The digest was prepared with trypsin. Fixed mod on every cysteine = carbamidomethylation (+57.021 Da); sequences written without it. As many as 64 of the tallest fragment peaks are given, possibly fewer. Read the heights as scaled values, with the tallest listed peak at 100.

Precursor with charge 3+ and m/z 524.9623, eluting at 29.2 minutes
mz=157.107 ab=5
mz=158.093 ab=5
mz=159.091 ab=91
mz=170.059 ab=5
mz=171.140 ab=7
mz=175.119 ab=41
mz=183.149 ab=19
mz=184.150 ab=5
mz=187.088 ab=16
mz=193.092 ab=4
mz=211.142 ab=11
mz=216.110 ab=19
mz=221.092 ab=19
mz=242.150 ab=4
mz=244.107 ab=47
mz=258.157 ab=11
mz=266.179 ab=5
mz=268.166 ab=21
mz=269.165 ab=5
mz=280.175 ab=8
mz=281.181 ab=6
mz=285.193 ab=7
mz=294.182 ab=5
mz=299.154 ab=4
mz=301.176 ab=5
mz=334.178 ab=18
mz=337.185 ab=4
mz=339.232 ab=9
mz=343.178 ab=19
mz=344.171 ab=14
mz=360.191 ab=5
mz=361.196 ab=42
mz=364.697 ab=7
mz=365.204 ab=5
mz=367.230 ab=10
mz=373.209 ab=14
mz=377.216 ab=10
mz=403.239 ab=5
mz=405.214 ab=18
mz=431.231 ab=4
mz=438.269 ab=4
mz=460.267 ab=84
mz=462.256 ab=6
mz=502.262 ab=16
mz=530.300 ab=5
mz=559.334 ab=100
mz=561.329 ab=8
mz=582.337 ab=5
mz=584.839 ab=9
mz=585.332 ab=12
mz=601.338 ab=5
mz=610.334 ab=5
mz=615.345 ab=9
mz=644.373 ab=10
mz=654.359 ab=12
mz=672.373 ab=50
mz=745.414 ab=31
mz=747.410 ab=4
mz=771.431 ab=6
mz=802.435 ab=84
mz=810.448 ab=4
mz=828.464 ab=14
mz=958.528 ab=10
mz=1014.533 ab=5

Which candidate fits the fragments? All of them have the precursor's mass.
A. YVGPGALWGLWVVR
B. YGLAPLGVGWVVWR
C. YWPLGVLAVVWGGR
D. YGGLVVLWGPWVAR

It is B, YGLAPLGVGWVVWR. The b and y ions that match come to 4 for A, 19 for B, 1 for C and 2 for D.

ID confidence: 0.99
Assigned peaks:
mz,ion
157.107,y1-H2O
158.093,y1-NH3
159.091,W immonium
175.119,y1
183.149,internal PL-CO
211.142,internal PL
221.092,b2
242.150,internal GLA
244.107,internal GW
268.166,internal PLG
280.175,y4 2+
334.178,b3
343.178,internal VGW
344.171,y2-NH3
361.196,y2
364.697,y5-NH3 2+
373.209,y5 2+
377.216,a4
405.214,b4
460.267,y3
502.262,b5
559.334,y4
584.839,y10 2+
610.334,internal PLGVGW
615.345,b6
644.373,a7
654.359,b7-H2O
672.373,b7
745.414,y5
771.431,b8
802.435,y6
810.448,b9-H2O
828.464,b9
958.528,y8
1014.533,b10